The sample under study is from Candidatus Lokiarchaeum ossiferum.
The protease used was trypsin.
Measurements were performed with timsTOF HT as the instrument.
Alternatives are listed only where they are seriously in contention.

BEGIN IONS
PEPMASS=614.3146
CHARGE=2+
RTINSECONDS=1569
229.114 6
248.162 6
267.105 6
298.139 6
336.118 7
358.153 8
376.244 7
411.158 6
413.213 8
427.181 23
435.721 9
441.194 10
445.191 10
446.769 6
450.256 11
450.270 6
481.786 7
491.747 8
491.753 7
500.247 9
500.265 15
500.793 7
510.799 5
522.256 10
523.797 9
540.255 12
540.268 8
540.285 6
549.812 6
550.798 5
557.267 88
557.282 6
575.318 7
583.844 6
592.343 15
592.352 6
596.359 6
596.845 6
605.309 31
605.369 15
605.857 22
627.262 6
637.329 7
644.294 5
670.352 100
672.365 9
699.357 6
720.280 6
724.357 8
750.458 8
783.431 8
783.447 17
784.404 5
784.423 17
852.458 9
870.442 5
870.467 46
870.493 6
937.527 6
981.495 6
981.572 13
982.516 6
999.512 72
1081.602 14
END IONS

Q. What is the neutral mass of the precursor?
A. 1226.615 Da, calculated as (m/z − 1.00728) × 2.

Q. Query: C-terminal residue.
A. Lysine (K)

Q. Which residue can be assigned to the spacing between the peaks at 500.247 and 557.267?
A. The gap equals 57.020 and corresponds to glycine (G), which has a residue mass of 57.021.

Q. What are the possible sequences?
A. EVESLIGSHEK
Match probability: 0.99

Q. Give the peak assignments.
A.
229.114: b2+
413.213: y3+
427.181: b4-H2O+
445.191: b4+
491.747: y9-NH3++
500.247: y4+
500.265: y9++
540.268: b5-H2O+
557.267: y5+
605.309: parent-H2O++
670.352: y6+
783.431: y7+
852.458: y8-H2O+
870.467: y8+
981.495: y9-H2O+
999.512: y9+

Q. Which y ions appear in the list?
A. y3, y4, y5, y6, y7, y8 and y9.

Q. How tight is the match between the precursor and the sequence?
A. Error +0.3 ppm vs. calculated m/z 614.3144.

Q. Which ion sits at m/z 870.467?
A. The peak at m/z 870.467 is assigned to y8+, which represents the last 8 residues (SLIGSHEK), charge 1+.

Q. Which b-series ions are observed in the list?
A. b2 and b4.